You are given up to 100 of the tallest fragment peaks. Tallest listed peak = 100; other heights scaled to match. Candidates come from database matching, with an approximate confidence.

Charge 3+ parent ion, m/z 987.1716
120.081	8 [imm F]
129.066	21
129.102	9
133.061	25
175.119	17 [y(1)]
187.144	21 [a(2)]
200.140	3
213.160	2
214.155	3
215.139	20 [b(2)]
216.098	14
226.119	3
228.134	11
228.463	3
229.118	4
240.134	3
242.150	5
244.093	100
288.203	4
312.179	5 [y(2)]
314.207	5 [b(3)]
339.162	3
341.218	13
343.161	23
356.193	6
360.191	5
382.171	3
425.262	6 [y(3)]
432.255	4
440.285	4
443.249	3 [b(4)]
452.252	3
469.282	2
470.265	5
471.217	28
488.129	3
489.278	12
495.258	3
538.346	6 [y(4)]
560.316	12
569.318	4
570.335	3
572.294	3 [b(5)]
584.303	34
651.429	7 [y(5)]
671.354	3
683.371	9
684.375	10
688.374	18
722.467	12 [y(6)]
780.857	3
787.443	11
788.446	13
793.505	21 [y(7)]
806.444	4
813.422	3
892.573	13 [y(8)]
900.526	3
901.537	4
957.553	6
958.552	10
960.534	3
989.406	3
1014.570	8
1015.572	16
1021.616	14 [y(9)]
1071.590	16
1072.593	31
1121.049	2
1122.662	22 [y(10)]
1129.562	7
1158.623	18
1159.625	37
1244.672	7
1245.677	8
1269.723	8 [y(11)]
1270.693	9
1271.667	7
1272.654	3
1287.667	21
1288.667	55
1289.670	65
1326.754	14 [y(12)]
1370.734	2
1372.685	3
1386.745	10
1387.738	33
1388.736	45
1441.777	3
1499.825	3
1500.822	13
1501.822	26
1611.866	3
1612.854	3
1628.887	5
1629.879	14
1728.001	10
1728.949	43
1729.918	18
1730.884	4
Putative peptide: TLVEEKPYLCPECGAGFTEVAALLLHR
Estimated probability: 99%
Chemical formula: C133H211N33O39S2
Calculated mass: 2958.4983 Da
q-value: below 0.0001
Protein: Zinc finger protein 629 (ZNF629, Q9UEG4)
Protein positions: 835-861
Organism: Homo sapiens
Observed mass: 2958.493 Da

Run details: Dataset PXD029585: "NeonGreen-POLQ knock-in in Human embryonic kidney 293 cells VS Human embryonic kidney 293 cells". The biological material was derived from Homo sapiens. Pull-down of endogenously NeonGreen-tagged DNA polymerase theta (Polθ) from nuclear extracts of HEK-293T knock-in cells to identify its binding partners, compared with the same beads incubated in extracts of untagged parental HEK cells. The study addresses how Polθ repairs DNA double-strand breaks in mitosis and interacts with homologous recombination proteins; three independent experiments were analysed. Sample conditions: strain: HEK-293T; material: nuclear extract; extract: mNeonGreen-Trap immunoprecipitation. Enzymatic digestion was performed using trypsin. Spectra from Orbitrap Exploris 480, fragmentation method HCD.